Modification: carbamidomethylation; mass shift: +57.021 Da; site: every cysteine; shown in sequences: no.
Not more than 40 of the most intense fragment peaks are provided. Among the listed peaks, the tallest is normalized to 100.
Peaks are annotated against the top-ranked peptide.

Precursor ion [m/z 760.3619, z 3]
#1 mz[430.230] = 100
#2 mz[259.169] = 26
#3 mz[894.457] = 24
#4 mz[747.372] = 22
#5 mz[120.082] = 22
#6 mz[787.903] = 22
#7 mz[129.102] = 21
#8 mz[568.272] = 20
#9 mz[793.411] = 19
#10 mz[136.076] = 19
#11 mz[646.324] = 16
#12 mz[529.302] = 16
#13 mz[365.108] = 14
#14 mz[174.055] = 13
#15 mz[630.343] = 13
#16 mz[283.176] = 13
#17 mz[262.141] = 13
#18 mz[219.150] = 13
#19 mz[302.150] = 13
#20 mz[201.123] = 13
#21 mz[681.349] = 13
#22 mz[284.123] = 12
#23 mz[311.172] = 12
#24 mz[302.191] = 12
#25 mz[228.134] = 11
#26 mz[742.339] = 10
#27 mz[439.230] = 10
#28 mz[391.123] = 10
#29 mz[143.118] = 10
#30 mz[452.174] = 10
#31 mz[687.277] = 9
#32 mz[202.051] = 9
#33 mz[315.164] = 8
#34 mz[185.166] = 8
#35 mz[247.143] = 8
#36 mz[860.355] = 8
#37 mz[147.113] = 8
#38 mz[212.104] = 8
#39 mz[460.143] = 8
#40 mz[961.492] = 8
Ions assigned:
- 147.113: y1
- 262.141: y2
- 430.230: y4
- 529.302: y5
- 630.343: y6
- 793.411: y7
- 894.457: y8
- 787.903: y15++
- 391.123: b3
- 129.102: y1-H2O
- 315.164: y3-H2O
- 460.143: b4-H2O
- 687.277: b7-H2O
- 201.123: internal TV
- 212.104: internal PGG
- 228.134: internal VQ
- 284.123: internal PAD
- 311.172: internal PGGV
- 439.230: internal PGGVQ
- 568.272: internal PGGVQE
- 136.076: Imm-Y
First choice: GDW[Dioxidation]SVGAPGGVQEITYTVPADK - 40%; alternatively anything else - 60%
Measured neutral mass: 2278.064 Da

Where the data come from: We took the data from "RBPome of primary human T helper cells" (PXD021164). The origin of the sample is Homo sapiens. The study maps RNA-binding proteins (the RBPome) of primary T helper cells by UV crosslinking followed by oligo-dT RNA interactome capture and orthogonal organic phase separation. This human RNA interactome capture subset compares UV-crosslinked with non-crosslinked CD4+ T cell blasts cultured under TH0 conditions from separate donors, plus one induced regulatory T cell sample. Sample details: material: CD4+ T helper cells (TH0 culture); treatment: UV crosslinking; extract: oligo-dT RNA interactome capture eluate, RNase treated. Protein digestion was performed with trypsin. Acquired on Q Exactive HF with HCD.